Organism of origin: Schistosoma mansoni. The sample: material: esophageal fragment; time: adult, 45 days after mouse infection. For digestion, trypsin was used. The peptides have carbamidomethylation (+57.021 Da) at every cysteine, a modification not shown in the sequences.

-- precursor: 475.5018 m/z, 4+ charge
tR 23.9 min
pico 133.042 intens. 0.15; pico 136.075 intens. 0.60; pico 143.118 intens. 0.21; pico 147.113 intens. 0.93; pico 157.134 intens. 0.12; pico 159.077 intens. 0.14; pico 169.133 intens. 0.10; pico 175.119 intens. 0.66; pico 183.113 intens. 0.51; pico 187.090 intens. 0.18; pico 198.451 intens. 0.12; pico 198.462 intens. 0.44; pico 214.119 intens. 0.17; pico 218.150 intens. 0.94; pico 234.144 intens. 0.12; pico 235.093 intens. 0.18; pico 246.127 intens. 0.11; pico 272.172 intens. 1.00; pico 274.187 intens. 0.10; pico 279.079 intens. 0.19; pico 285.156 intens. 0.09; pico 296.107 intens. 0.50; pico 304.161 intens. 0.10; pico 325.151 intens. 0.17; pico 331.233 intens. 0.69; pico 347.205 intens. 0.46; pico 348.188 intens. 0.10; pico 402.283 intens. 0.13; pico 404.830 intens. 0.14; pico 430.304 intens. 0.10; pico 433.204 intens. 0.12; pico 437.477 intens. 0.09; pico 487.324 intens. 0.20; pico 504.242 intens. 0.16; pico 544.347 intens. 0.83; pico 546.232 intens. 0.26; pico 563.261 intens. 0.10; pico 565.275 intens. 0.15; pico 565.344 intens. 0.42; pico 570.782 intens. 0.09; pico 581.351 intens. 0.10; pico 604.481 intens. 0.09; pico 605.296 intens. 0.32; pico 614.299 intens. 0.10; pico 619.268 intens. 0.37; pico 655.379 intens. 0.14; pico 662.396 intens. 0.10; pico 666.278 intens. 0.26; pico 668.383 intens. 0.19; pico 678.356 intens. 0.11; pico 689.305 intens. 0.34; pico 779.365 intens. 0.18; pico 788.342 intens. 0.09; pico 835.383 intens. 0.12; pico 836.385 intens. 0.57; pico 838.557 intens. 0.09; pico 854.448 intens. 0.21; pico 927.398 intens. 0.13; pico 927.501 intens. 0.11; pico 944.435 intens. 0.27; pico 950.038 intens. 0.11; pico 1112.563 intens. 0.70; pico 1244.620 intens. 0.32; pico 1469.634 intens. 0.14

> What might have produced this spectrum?
MREEQNRPVSQGGVIAK
ID confidence: secure

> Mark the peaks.
| m/z | ion |
|---|---|
| 147.11 | y1 |
| 214.12 | int. GGV |
| 218.15 | y2 |
| 331.23 | y3 |
| 430.30 | y4 |
| 487.32 | y5 |
| 544.35 | y6 |
| 546.23 | b4 |
| 570.78 | b9^2+ |
| 605.30 | b10-H2O^2+ |
| 614.30 | b10^2+ |
| 655.38 | y7-NH3 |
| 668.38 | y13-H2O^2+ |
| 788.34 | b6 |
| 944.44 | b7 |

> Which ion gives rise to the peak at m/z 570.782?
m/z 570.782 represents b9^2+, namely the first 9 residues (MREEQNRPV), charge 2+.